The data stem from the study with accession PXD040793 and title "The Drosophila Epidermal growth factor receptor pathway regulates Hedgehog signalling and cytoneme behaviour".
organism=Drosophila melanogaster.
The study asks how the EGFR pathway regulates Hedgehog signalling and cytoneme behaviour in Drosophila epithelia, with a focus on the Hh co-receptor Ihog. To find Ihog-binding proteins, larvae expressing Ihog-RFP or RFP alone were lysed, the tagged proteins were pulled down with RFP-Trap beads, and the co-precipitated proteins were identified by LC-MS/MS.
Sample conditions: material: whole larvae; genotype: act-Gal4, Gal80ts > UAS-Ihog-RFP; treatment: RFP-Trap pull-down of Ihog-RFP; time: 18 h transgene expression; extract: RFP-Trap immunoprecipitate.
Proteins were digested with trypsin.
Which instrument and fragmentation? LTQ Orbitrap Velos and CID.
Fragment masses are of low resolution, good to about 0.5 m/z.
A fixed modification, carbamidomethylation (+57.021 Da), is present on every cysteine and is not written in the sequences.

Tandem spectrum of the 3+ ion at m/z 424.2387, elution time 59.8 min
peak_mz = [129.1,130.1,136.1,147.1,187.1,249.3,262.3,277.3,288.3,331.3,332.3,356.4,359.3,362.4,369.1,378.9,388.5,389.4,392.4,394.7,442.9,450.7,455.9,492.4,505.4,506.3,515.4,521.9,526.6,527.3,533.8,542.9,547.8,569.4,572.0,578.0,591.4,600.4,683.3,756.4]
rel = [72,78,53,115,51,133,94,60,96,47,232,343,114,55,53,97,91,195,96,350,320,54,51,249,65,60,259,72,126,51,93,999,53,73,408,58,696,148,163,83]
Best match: ADTVKPEELLR - almost certain
Modified residues: none
Formula: C55H95N15O19
Theoretical neutral mass: 1269.6929 Da
Precursor error: +1.1 ppm
Share of listed intensity explained: 50%
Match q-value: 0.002
Annotation: 187.1: b2, 249.3: b5-H2O^2+, 288.3: y2 or b3, 359.3: a4, 378.9: y6^2+, 442.9: y7^2+, 492.4: b9^2+ or y8^2+, 515.4: b5, 542.9: y9^2+, 591.4: y10-H2O^2+, 600.4: y10^2+, 756.4: y6